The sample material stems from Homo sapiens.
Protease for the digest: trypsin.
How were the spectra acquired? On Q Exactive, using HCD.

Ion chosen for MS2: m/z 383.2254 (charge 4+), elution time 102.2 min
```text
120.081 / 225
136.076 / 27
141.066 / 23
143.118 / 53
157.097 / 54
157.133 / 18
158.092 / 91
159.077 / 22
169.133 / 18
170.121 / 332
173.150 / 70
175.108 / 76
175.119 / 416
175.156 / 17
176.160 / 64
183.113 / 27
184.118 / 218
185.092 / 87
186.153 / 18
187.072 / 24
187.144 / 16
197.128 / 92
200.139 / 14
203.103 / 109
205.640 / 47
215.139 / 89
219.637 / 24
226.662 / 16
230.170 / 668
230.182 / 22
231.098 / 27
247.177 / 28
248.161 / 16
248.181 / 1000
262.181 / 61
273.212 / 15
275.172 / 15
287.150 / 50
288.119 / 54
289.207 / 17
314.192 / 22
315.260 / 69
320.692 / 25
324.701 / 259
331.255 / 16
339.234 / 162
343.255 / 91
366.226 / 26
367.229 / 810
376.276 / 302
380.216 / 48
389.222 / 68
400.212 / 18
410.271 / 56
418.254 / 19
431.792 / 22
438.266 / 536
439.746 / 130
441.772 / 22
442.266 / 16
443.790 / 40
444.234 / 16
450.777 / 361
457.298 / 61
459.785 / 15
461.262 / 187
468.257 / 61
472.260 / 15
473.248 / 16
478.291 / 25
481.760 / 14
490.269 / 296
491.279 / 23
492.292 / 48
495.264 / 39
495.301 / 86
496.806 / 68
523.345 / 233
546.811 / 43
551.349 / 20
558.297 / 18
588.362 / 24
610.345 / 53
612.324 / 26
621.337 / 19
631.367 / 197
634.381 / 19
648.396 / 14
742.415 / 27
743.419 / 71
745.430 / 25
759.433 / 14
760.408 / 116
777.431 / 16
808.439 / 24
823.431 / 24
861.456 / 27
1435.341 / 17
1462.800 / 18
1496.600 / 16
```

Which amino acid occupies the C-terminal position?
R, that is, arginine.

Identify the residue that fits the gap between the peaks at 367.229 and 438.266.
The spacing comes out at 71.037. That corresponds to alanine (A), residue mass 71.037.

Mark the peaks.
[(175.119, "y1"), (478.291, "y3"), (648.396, "y5"), (324.701, "y5++"), (777.431, "y6"), (389.222, "y6++"), (439.746, "y7++"), (490.269, "y8++"), (546.811, "y9++"), (367.229, "b1"), (184.118, "b1++"), (438.266, "b2"), (219.637, "b2++"), (551.349, "b3"), (158.092, "y1-NH3"), (314.192, "y2-NH3"), (461.262, "y3-NH3"), (631.367, "y5-NH3"), (759.433, "y6-H2O"), (760.408, "y6-NH3"), (380.216, "y6-H2O++"), (861.456, "y7-NH3"), (481.760, "y8-NH3++"), (634.381, "b4-H2O"), (339.234, "a1"), (410.271, "a2"), (159.077, "internal EG-CO"), (175.108, "internal TT-CO"), (185.092, "internal TT-H2O"), (187.072, "internal EG"), (187.144, "internal LT-CO"), (197.128, "internal LT-H2O"), (203.103, "internal TT"), (215.139, "internal LT"), (231.098, "internal TE"), (288.119, "internal TEG"), (120.081, "imm F"), (230.170, "tag ion")]

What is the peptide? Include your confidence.
[+229.1629]-HALTTEGIFRR
Match confidence: confident, 99%
Alternatives: none

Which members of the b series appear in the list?
b1, b2 and b3.